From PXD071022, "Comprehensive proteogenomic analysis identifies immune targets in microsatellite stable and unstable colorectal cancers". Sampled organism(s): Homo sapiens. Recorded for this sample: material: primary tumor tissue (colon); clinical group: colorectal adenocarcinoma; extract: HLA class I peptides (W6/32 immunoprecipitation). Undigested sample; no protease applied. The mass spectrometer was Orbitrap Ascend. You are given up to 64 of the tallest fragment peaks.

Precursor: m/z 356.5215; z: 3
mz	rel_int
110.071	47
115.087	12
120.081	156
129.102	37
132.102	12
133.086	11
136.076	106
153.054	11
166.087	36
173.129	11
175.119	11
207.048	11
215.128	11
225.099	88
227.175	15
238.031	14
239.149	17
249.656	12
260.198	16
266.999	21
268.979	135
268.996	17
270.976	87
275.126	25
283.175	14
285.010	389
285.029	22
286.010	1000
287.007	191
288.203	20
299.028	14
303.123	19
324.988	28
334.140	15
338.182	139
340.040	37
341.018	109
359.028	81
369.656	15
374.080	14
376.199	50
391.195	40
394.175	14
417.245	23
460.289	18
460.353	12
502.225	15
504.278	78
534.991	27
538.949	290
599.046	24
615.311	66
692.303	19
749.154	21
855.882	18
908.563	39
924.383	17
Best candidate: SHLPESERI
Confidence in the match: 90%
Chemical formula: C45H74N14O16; Mass error: +1.8 ppm; Matched intensity: 12%; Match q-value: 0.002; Organism: Homo sapiens; Neutral mass: 1066.543 Da
Identified fragments: 132.102 is y(1) | 288.203 is y(2) | 417.245 is y(3) | 504.278 is y(4) | 225.099 is b(2) | 338.182 is b(3) | 615.311 is y(5)-H2O | 110.071 is imm. H